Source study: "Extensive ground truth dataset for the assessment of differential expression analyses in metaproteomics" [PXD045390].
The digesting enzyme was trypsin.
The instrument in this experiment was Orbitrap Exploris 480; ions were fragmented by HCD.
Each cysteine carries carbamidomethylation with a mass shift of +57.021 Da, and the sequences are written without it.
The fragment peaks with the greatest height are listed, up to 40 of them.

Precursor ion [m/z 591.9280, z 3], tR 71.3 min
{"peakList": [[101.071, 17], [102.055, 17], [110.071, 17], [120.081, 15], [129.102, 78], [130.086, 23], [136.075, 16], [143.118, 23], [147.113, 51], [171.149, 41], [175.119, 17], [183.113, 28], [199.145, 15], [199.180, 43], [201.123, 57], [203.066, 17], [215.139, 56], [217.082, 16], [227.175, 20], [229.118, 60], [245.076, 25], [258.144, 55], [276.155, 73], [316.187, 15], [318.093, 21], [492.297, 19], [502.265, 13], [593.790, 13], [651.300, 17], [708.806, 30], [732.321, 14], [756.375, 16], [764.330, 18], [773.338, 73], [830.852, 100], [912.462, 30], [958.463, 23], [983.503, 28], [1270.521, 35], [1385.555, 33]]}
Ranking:
1. LDEDDEVYRTFDEK (45%)
2. IDEDDEVYRTFDEK (45%)
Precursor neutral mass: 1772.762 Da
Ions assigned (best match):
147.11 → y1
276.16 → y2
958.46 → y7
593.79 → y9 2+
651.30 → y10 2+
773.34 → y12 2+
830.85 → y13 2+
229.12 → b2
129.10 → y1-H2O
130.09 → y1-NH3
258.14 → y2-H2O
764.33 → y12-H2O 2+
201.12 → a2
217.08 → internal DE-CO
245.08 → internal DE
102.06 → immonium E
120.08 → immonium F
136.08 → immonium Y